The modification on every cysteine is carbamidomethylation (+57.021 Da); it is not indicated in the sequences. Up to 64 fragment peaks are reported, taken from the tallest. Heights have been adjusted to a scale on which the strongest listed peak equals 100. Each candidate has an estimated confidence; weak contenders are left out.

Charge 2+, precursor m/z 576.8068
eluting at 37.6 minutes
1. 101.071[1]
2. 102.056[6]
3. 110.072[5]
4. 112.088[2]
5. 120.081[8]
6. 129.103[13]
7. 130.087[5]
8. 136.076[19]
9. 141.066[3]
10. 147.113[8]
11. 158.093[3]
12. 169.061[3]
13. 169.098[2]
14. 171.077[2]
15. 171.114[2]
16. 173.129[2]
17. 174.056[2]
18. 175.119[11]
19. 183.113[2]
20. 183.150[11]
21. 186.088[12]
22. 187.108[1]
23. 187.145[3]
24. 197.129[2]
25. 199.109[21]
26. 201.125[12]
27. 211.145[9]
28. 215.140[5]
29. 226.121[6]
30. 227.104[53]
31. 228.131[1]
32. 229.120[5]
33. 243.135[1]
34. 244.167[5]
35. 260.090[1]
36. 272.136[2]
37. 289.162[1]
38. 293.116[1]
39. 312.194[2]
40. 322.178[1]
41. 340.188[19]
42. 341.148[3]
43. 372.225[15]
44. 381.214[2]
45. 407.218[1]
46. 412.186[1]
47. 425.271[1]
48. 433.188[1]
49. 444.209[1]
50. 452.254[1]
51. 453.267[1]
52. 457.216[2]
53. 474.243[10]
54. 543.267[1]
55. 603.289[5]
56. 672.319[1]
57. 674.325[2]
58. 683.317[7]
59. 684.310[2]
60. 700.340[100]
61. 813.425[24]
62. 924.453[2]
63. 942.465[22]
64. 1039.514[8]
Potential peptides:
- LPELPENANR (0.99)
Mods: none
Elemental formula: C49H81N15O17
Theoretical neutral mass: 1151.5935 Da
Mass error: +4.8 ppm
Explained intensity: 71%
Bond coverage: 8 of 9
Neutral mass: 1151.599 Da
Residues whose order the peaks leave open: N7-A8
Fragment ions: 102.056 -> imm(E), 112.088 -> imm(R-17), 158.093 -> y1-17, 175.119 -> y1, 183.150 -> a2, 186.088 -> internal NA, 199.109 -> internal PE-28, 211.145 -> b2, 215.140 -> internal EL-28, 227.104 -> internal PE, 243.135 -> internal EL, 272.136 -> y2-17, 289.162 -> y2, 312.194 -> a3, 322.178 -> b3-18, 340.188 -> b3, 341.148 -> internal PEN, 407.218 -> y7^2, 412.186 -> internal PENA, 453.267 -> b4, 457.216 -> y4-17, 474.243 -> y4, 603.289 -> y5, 683.317 -> y6-17, 700.340 -> y6, 813.425 -> y7, 924.453 -> y8-18, 942.465 -> y8, 1039.514 -> y9

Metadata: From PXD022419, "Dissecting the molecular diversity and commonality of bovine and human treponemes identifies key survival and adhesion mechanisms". Sample details: organism: Treponema sp. T19; material: cell pellet. Digestion was done with trypsin. Spectrometer: Q Exactive.